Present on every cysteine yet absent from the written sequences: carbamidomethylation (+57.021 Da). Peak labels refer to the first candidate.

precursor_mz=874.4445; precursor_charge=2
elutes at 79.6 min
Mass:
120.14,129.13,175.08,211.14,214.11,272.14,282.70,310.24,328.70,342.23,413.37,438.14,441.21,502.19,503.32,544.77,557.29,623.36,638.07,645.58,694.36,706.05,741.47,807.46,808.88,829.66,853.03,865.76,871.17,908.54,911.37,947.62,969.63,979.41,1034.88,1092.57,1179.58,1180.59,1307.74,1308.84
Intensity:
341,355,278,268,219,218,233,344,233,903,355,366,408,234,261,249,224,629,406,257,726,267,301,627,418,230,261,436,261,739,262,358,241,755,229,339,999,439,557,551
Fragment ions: 175.08 y1 | 623.36 y5 | 694.36 y6 | 807.46 y7 | 908.54 y8 | 979.41 y9 | 1092.57 y10 | 1179.58 y11 | 1307.74 y12 | 808.88 y15^2 | 342.23 b3 | 441.21 b4 | 272.14 y2-NH3 | 645.58 y12-H2O^2 | 211.14 b2-H2O | 741.47 a7 | 865.76 precursor-H2O^2 | 1180.59 y11 iso1 | 1308.84 y12 iso1
ID: MPLVQSLATLACSSNR
Confidence: firm, 99%
Next best: n/a
Chemical formula: C72H126N22O24S2
Monoisotopic mass: 1746.8757 Da
Precursor mass error: -0.7 ppm
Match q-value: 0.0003
Neutral mass: 1746.874 Da

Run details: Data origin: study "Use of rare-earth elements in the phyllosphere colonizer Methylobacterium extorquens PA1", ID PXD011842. This one is from Methylorubrum extorquens PA1. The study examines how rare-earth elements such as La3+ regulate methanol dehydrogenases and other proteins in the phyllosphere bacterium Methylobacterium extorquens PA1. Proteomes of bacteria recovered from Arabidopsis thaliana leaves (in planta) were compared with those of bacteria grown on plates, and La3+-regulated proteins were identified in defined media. The proteins had been digested by trypsin. MS instrument: Orbitrap Fusion | fragmentation: HCD. Low-resolution MS/MS; allow 0.5 m/z on fragment masses.